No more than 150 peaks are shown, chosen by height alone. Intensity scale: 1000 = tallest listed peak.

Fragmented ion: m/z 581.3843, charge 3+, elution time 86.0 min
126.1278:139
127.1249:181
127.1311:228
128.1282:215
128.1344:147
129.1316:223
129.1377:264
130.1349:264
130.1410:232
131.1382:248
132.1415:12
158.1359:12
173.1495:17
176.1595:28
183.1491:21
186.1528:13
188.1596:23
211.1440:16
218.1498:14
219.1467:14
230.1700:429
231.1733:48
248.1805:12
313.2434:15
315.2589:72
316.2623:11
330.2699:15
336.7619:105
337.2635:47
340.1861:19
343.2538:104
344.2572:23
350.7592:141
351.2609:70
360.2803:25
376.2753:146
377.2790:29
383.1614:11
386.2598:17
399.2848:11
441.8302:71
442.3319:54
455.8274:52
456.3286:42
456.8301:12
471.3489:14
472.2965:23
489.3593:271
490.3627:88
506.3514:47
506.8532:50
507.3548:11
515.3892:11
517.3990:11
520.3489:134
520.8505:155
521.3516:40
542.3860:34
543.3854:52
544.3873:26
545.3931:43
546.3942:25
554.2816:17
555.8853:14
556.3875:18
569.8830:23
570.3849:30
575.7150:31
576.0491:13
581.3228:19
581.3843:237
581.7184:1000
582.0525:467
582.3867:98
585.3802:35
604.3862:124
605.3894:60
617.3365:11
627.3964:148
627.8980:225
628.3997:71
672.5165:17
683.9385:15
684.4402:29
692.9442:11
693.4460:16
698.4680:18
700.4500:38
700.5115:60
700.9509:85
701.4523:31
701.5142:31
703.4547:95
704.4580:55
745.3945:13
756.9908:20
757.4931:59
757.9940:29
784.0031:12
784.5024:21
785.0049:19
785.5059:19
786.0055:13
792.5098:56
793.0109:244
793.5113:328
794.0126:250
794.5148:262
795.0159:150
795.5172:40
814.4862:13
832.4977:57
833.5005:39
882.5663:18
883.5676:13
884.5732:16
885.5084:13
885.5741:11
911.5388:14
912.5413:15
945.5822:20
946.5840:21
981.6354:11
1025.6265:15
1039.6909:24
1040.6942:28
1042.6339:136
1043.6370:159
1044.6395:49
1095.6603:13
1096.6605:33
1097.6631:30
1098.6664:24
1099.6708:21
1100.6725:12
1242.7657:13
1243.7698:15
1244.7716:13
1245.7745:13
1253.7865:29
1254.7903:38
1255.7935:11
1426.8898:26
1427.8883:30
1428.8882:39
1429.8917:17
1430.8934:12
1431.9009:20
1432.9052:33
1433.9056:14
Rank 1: (tmt)-LK(tmt)PLEVDLK(tmt)
Confidence: 99%
Could also be: none
Error: -0.6 ppm
Share of listed intensity explained: 55%
Bonds covered: 8 of 8
Source protein: Transmembrane emp24 domain-containing protein bai (bai, Q8SXY6)
Protein's organism: Drosophila melanogaster
Measured neutral mass: 1741.131 Da
Order not fixed by the main ion series: none
Annotation: 126.1278 is tag reporter; 127.1249 is tag reporter; 127.1311 is tag reporter; 128.1282 is tag reporter; 128.1344 is tag reporter; 129.1316 is tag reporter; 129.1377 is tag reporter; 130.1349 is tag reporter; 130.1410 is tag reporter; 131.1382 is tag reporter; 132.1415 is tag reporter 13C; 230.1700 is tag ion; 231.1733 is tag ion 13C; 315.2589 is a1; 316.2623 is a1 13C; 340.1861 is int. PLE; 343.2538 is b1; 344.2572 is b1 13C; 350.7592 is b2^2; 351.2609 is b2^2 13C; 376.2753 is y1; 377.2790 is y1 13C; 399.2848 is b3^2; 455.8274 is b4^2; 456.3286 is b4^2 13C; 456.8301 is b4^2 13C2; 471.3489 is y2-H2O; 489.3593 is y2; 490.3627 is y2 13C; 520.3489 is b5^2; 520.8505 is b5^2 13C; 521.3516 is b5^2 13C2; 554.2816 is int. PLEVD; 569.8830 is b6^2; 570.3849 is b6^2 13C; 581.3843 is precursor^3; 604.3862 is y3; 605.3894 is y3 13C; 627.3964 is b7^2; 627.8980 is b7^2 13C; 628.3997 is b7^2 13C2; 672.5165 is a2; 683.9385 is b8^2; 700.4500 is y8^2; 700.5115 is b2; 701.5142 is b2 13C; 703.4547 is y4; 704.4580 is y4 13C; 814.4862 is y5-H2O; 832.4977 is y5; 833.5005 is y5 13C; 945.5822 is y6; 946.5840 is y6 13C; 1039.6909 is b5; 1040.6942 is b5 13C; 1042.6339 is y7; 1043.6370 is y7 13C; 1044.6395 is y7 13C2; 1253.7865 is b7; 1254.7903 is b7 13C; 1255.7935 is b7 13C2

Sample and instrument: Sample source (organism): Drosophila melanogaster. The sample: run type: fraction series; strain: w1118; material: thorax (skeletal muscle), male; mixed conditions: age 1 week and 8 weeks; fraction: 7. Peptides were produced with trypsin as the protease. The measurements used Orbitrap Fusion as the mass spectrometer and HCD for fragmentation.